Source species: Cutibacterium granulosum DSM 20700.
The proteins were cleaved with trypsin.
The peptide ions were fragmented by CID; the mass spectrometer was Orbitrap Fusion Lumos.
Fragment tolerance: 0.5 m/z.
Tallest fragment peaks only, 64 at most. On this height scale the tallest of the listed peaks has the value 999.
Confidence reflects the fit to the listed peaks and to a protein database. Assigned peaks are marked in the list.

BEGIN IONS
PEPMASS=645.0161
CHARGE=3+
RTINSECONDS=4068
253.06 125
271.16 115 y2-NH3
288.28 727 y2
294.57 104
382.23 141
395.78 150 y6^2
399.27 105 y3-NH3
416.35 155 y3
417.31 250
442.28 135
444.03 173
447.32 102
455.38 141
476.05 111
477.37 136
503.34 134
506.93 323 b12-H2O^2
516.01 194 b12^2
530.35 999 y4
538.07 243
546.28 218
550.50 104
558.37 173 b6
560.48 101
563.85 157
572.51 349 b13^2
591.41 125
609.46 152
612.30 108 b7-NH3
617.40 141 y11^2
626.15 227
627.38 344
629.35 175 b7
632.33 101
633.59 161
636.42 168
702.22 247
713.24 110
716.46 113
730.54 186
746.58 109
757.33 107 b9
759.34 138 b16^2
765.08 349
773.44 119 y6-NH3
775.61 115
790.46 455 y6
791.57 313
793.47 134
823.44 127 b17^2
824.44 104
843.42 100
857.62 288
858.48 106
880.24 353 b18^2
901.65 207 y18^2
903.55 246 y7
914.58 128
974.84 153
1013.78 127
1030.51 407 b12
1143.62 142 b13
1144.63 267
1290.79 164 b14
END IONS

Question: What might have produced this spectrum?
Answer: MAGALNAAGTTAIFINQLR
Conf.: 0.99

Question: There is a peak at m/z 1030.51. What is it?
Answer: At m/z 1030.51: b12, corresponding to the first 12 residues (MAGALNAAGTTA), charge 1+.